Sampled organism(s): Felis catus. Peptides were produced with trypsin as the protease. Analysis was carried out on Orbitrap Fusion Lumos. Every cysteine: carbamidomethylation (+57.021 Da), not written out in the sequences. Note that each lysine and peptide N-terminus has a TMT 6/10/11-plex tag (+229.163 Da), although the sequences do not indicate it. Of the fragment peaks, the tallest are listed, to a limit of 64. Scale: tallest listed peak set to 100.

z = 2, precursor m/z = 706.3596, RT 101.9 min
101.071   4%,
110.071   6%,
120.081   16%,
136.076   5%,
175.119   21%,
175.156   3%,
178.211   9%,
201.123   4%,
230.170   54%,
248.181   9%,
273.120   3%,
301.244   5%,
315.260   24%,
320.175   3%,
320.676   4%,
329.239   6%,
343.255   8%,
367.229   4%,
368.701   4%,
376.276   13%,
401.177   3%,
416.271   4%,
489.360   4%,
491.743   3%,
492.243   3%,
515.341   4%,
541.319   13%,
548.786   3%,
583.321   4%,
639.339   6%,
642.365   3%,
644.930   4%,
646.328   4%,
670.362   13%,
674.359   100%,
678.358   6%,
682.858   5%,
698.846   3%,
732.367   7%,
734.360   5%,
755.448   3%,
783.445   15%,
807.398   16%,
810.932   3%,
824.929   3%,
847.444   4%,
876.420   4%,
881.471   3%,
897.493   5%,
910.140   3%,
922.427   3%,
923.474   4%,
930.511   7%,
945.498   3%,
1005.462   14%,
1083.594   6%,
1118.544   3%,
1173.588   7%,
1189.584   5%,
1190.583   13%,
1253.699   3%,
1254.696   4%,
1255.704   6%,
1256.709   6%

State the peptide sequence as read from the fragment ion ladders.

Precursor record: m/z 706.3596 | charge 2+ | neutral mass 1410.705 Da.

Reading the y ions from the C-terminus, with water plus a proton (19.018) as the start:
y1 175.119: +156.101 = R
y? 678.358: +503.239 = a stretch of undetermined residues
y? 807.398: +129.040 = E
y? 922.427: +115.029 = D
From the end of the y ladder to the whole peptide (MH+): 489.28 = perhaps L/I + M(+15.99), or P + Y, after taking off the terminal +229.16 (order unknown)

b series, read from the N-terminus, starting from a proton (1.007):
b1 343.255: +342.248 = L/I with the terminal +229.16
b? 734.360: +391.105 = a stretch of undetermined residues
b? 847.444: +113.084 = L/I

The complement of y 922.427 lies 147.04 from b 343.255: M(+15.99)
The complement of y 175.119 lies 390.16 from b 847.444: a stretch of undetermined residues

Together the steps give LM(ox)DEL(390.16 Da)R, with each open stretch written as its mass. L = Leu or Ile.

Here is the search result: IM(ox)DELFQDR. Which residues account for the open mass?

The gap of 390.16 is FQD, calculated 390.154.
The peptide's calculated mass is 1410.702 Da.

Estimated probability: 99%
Peak annotations:
* 175.119 = y1 +R
* 678.358 = y5
* 807.398 = y6 +E
* 922.427 = y7 +D
* 343.255 = b1 +I
* 734.360 = b4 +M(ox)DE
* 847.444 = b5 +L
* 273.120 = y2-NH3
* 401.177 = y3-NH3
* 1005.462 = y8-CH4SO
* 541.319 = b3-CH4SO
* 670.362 = b4-CH4SO
* 783.445 = b5-CH4SO
* 930.511 = b6-CH4SO
* 315.260 = a1
* 674.359 = precursor-CH4SO++
* 101.071 = imm. Q
* 120.081 = imm. F
* 230.170 = cleaved tag